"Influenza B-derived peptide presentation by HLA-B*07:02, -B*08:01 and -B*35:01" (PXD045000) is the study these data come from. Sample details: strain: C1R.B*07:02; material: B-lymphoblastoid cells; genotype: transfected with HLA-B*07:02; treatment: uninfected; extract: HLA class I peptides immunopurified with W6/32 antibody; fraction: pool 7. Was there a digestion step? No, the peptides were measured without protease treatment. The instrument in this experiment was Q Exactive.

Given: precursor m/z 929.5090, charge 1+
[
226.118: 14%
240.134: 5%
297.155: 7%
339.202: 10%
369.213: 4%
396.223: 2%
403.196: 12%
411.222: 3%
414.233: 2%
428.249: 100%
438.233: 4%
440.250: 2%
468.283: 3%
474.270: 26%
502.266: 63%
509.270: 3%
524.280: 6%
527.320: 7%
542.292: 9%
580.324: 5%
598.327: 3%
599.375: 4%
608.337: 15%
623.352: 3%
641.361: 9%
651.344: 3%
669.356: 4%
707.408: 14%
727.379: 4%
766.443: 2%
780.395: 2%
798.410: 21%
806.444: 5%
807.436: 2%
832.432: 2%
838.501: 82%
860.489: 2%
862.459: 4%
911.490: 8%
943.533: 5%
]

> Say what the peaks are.
428.249: y4; 527.320: y5; 766.443: y8; 403.196: b4; 502.266: b5; 727.379: b7; 798.410: b8; 411.222: y4-NH3; 780.395: b8-H2O; 474.270: a5; 911.490: p-H2O; 226.118: PQ internal; 240.134: PAA internal; 297.155: PQA internal; 339.202: PAAV internal; 396.223: AVPQ internal

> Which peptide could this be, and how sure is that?
YPAAVPQAL
P(correct): 0.99

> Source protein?
RNA-binding protein 38 (RBM38, Q9H0Z9), residues 207 to 215.

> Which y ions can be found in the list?
y4, y5 and y8.